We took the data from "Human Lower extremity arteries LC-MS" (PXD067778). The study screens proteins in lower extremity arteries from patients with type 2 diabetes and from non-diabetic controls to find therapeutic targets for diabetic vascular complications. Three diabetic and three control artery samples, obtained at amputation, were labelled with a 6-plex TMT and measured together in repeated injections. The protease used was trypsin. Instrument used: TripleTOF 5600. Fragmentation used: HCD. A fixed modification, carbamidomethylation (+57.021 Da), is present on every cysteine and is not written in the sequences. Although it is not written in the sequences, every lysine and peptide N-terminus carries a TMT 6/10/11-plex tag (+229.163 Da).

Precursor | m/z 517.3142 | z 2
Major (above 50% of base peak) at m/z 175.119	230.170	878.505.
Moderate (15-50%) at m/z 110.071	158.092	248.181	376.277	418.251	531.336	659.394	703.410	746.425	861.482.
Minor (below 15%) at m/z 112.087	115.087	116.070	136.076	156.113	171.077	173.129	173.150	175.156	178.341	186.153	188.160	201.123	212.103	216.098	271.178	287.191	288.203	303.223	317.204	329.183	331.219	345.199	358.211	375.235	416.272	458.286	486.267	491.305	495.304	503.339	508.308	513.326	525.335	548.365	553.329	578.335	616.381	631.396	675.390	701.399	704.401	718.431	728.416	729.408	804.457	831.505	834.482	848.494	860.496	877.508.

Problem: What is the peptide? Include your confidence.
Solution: TSIQSLR
Certainty: 99%

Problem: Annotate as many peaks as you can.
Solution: 112.087 [imm R-NH3] | 158.092 [y1-NH3] | 175.119 [y1] | 230.170 [cleaved tag] | 271.178 [y2-NH3] | 288.203 [y2] | 303.223 [a1] | 329.183 [int. SIQ] | 331.219 [b1] | 358.211 [y3-NH3] | 375.235 [y3] | 418.251 [b2] | 486.267 [y4-NH3] | 503.339 [a3] | 508.308 [prec-H2O++] | 513.326 [b3-H2O] | 531.336 [b3] | 616.381 [y5] | 631.396 [a4] | 659.394 [b4] | 703.410 [y6] | 718.431 [a5] | 728.416 [b5-H2O] | 746.425 [b5]

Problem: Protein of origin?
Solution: 1-acylglycerol-3-phosphate O-acyltransferase ABHD5 (ABHD5, Q8WTS1), residues 306 to 312; number of other genes with the same peptide: 2.